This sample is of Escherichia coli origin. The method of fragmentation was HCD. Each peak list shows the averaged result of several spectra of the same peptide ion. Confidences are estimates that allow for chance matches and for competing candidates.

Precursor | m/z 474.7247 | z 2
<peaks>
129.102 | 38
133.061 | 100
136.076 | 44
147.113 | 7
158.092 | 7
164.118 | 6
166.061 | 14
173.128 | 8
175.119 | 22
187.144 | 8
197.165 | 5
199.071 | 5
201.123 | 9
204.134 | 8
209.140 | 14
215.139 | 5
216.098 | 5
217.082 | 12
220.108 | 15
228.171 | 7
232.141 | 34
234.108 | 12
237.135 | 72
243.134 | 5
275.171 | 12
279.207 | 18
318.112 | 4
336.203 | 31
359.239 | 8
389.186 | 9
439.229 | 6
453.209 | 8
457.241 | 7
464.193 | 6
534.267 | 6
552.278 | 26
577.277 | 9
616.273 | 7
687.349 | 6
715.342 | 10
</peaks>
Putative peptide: VHVTDYTN, 99%
Intensity explained: 57% | Source protein: Glycerol kinase (glpK, P0A6F3) | Organism: Escherichia coli
Marked peaks: y1 133.061, imm. Y 136.076, internal VT-CO 173.128, internal VT 201.123, a2 209.140, y2-H2O 216.098, y2-NH3 217.082, y2 234.108, b2 237.135, b3 336.203, internal HVTD 453.209, b5-H2O 534.267, b5 552.278, a6 687.349, b6 715.342